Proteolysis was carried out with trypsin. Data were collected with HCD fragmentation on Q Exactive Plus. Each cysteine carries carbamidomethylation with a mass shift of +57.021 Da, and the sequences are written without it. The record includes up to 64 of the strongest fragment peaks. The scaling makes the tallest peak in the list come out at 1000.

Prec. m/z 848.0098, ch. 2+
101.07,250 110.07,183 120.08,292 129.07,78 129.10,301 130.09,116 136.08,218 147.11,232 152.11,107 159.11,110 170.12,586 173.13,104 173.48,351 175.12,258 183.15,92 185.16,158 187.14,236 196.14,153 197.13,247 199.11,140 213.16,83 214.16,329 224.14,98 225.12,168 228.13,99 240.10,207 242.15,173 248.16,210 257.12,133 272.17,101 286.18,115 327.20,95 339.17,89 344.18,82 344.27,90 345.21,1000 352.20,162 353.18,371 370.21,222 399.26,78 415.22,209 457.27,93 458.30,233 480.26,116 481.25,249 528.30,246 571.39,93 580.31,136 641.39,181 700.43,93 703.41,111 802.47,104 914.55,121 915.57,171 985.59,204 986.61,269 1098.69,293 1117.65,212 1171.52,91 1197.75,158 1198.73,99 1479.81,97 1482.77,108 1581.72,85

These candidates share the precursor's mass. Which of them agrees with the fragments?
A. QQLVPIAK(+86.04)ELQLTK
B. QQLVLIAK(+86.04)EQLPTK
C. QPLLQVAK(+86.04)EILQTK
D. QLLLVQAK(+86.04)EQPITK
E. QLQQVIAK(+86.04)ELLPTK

E
Totals of matched b and y ions: 4 for A, 6 for B, 2 for C, 4 for D and 12 for E.

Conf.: high
Peak annotations:
147.11	y1
248.16	y2
345.21	y3
458.30	y4
571.39	y5
700.43	y6
914.55	y7
985.59	y8
1098.69	y9
1197.75	y10
242.15	b2
370.21	b3
129.10	y1-H2O
130.09	y1-NH3
327.20	y3-H2O
224.14	b2-H2O
225.12	b2-NH3
352.20	b3-H2O
353.18	b3-NH3
480.26	b4-H2O
481.25	b4-NH3
580.31	b5-NH3
101.07	a1
214.16	a2
185.16	int VI-CO
199.11	int PT
213.16	int VI
228.13	int QV
257.12	int QQ
286.18	int AK(+86.04)
344.18	int K(+86.04)E
415.22	int AK(+86.04)E
457.27	int K(+86.04)EL
528.30	int IAK(+86.04)E